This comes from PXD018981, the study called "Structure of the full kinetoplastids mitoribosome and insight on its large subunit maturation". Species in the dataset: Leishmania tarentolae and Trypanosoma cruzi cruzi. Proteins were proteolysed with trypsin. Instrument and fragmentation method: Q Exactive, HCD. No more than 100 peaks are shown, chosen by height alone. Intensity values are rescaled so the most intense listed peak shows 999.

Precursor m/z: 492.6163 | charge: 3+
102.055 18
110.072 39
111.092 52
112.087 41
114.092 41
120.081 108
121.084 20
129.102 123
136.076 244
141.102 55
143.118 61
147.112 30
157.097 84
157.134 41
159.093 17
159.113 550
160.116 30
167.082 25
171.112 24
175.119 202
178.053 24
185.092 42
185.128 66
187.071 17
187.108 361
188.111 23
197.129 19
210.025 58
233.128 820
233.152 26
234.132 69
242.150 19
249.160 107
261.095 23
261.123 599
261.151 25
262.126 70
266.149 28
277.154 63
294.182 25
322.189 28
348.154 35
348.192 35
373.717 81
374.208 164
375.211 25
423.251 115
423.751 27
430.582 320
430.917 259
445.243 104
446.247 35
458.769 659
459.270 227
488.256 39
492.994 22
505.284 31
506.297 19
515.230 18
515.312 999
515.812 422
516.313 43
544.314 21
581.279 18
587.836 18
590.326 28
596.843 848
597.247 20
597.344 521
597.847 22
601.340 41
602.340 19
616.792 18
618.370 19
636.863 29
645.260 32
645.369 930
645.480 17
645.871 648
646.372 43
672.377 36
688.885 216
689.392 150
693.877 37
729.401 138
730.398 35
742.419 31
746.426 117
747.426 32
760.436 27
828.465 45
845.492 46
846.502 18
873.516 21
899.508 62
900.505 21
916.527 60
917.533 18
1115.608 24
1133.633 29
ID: VSPYIAVGALSSRR
Match probability: 0.99
Alternative assignments: nothing close
Mods: none; Elemental formula: C65H110N20O19; Calculated mass: 1474.8256 Da; Precursor mass error: +1.0 ppm; Protein's organism: Leishmania tarentolae
Matched peaks: [(175.119, "y_1"), (505.284, "y_4"), (618.370, "y_5"), (746.426, "y_7"), (373.717, "y_7++"), (845.492, "y_8"), (423.251, "y_8++"), (916.527, "y_9"), (458.769, "y_9++"), (515.312, "y_10++"), (596.843, "y_11++"), (645.369, "y_12++"), (430.582, "y_12+++"), (688.885, "y_13++"), (187.108, "b_2"), (488.256, "y_4-NH3"), (601.340, "y_5-NH3"), (672.377, "y_6-NH3"), (729.401, "y_7-NH3"), (828.465, "y_8-NH3"), (899.508, "y_9-NH3"), (587.836, "y_11-H2O++"), (266.149, "b_3-H2O"), (159.113, "a_2"), (129.102, "int(VG-CO)"), (143.118, "int(AV-CO)"), (157.097, "int(VG)"), (157.134, "int(IA-CO)"), (167.082, "int(SP-H2O)"), (171.112, "int(AV)"), (185.092, "int(SP)"), (185.128, "int(IA)"), (233.128, "int(PY-CO)"), (242.150, "int(GAL)"), (249.160, "int(YI-CO)"), (261.123, "int(PY)"), (277.154, "int(YI)"), (348.154, "int(SPY)"), (348.192, "int(YIA)"), (374.208, "int(PYI)"), (445.243, "int(PYIA)"), (544.314, "int(PYIAV)"), (112.087, "R-NH3 immonium"), (136.076, "Y immonium"), (160.116, "a_2 M+1"), (188.111, "b_2 M+1"), (234.132, "int(PY-CO) M+1"), (262.126, "int(PY) M+1"), (375.211, "int(PYI) M+1"), (423.751, "y_8++ M+1"), (430.917, "y_12+++ M+1"), (446.247, "int(PYIA) M+1"), (459.270, "y_9++ M+1"), (515.812, "y_10++ M+1"), (516.313, "y_10++ M+2"), (597.344, "y_11++ M+1"), (597.847, "y_11++ M+2"), (602.340, "y_5-NH3 M+1"), (645.871, "y_12++ M+1"), (646.372, "y_12++ M+2"), (689.392, "y_13++ M+1"), (730.398, "y_7-NH3 M+1"), (747.426, "y_7 M+1"), (846.502, "y_8 M+1"), (900.505, "y_9-NH3 M+1"), (917.533, "y_9 M+1")]